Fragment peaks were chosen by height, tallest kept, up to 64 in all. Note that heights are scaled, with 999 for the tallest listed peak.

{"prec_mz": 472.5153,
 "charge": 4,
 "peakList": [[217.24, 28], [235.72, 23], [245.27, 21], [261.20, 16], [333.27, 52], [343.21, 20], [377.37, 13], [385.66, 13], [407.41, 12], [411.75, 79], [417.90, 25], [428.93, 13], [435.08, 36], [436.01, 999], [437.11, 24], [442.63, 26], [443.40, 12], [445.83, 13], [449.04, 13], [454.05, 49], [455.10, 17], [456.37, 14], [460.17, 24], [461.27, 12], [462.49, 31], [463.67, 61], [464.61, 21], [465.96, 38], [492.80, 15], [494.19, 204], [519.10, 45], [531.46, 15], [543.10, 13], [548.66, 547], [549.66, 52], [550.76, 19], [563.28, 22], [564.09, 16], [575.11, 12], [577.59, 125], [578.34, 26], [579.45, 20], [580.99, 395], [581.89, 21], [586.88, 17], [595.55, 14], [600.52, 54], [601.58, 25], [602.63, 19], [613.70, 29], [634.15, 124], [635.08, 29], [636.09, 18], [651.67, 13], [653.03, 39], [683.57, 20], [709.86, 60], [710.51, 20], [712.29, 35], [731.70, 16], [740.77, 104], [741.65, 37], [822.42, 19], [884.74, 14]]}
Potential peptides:
1) FPYGGVILRPGFIHGTR, near certain, 99%
Molecular formula: C90H135N25O20
Precursor error: +0.3 ppm
Intensity explained: 42%
Bonds covered: 8 of 16
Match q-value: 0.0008
Precursor neutral mass: 1886.032 Da
Fragment matches: {"217.24": "a_2", "245.27": "b_2", "333.27": "y_3", "494.19": "y_14^3 or a_5", "548.66": "y_15^3", "577.59": "y_10^2", "580.99": "y_16^3", "634.15": "y_11^2", "653.03": "b_12^2", "683.57": "y_12^2", "740.77": "y_14^2"}

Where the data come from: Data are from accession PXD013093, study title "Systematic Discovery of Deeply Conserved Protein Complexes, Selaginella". The biological source of the sample is Selaginella moellendorffii. Sample conditions: run type: fraction series; material: green tissue; extract: native protein extract, size exclusion chromatography; fraction: SEC fraction 04. Digestion was done with trypsin. Data were collected on Orbitrap Fusion Lumos. Expect fragment mass errors of up to 0.5 m/z.